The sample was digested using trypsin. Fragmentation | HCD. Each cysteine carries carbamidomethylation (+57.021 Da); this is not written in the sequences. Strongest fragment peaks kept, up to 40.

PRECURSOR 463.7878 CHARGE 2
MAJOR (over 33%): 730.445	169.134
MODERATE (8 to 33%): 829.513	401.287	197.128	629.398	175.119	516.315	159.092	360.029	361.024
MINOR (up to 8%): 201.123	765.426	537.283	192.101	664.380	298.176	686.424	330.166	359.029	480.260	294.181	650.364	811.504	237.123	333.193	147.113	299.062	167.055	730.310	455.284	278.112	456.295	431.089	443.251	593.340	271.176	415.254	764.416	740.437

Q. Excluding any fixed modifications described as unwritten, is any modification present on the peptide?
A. None.

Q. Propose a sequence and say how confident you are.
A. PVTLDLLR
Confidence in the match: high, 99%

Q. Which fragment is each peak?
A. y(1) 175.12; y(3) 401.29; y(4) 516.32; y(5) 629.40; y(6) 730.45; y(7) 829.51; b(2) 197.13; b(3) 298.18; y(2)-NH3 271.18; y(7)-H2O 811.50; a(2) 169.13; int VT 201.12; int TLD 330.17; int TLDL 443.25; int LDLL 455.28

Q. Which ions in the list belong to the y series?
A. y1, y3, y4, y5, y6 and y7.

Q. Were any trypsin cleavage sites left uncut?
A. Zero missed sites.

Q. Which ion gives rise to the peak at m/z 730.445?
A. That peak, m/z 730.445, is y(6): the last 6 residues (TLDLLR), charge 1+.